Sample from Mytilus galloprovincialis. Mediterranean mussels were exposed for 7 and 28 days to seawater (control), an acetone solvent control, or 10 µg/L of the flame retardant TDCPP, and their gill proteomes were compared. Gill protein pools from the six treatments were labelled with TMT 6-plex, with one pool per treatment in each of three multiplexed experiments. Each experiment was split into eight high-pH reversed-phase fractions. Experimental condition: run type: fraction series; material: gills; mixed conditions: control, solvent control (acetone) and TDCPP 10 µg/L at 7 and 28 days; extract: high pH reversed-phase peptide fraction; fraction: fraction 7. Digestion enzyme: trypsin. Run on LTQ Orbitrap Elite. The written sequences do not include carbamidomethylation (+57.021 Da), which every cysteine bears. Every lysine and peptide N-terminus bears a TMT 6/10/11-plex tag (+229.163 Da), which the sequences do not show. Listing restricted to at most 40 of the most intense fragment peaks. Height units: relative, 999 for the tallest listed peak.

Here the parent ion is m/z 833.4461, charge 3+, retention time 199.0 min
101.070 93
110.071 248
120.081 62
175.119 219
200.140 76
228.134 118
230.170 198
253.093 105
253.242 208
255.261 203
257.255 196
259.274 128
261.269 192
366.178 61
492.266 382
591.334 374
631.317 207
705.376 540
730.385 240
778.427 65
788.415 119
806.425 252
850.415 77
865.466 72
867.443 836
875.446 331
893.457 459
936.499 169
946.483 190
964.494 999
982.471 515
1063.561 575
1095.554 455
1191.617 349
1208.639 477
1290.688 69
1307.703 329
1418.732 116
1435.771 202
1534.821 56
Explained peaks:
- 175.119: y1
- 631.317: y5
- 730.385: y6
- 867.443: y7
- 982.471: y8
- 1095.554: y9
- 1208.639: y10
- 1307.703: y11
- 1435.771: y12
- 1534.821: y13
- 492.266: b2
- 591.334: b3
- 705.376: b4
- 806.425: b5
- 893.457: b6
- 964.494: b7
- 1063.561: b8
- 1191.617: b9
- 1290.688: b10
- 850.415: y7-NH3
- 1418.732: y12-NH3
- 788.415: b5-H2O
- 875.446: b6-H2O
- 946.483: b7-H2O
- 778.427: a5
- 865.466: a6
- 936.499: a7
- 200.140: int(VQ-CO)
- 228.134: int(VQ)
- 253.093: int(DH)
- 366.178: int(IDH)
- 101.070: imm Q
- 110.071: imm H
- 120.081: imm F
- 230.170: whole tag
Peptide matches: {"FDVNTSAVQVLIDHVNNLDR": "99%"}
Chemical formula: C106[13C]4H177N30[15N]O35 | Calculated monoisotopic mass: 2497.3128 Da | Precursor error: +1.5 ppm | Bonds covered: 15 of 19 | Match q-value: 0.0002 | Source protein: Clathrin heavy chain (MGAL_10B026917, A0A8B6GYC9) | Protein positions: 1081-1100 | Protein's organism: Mytilus galloprovincialis | Residues whose order the peaks leave open: F1-D2, N16-D19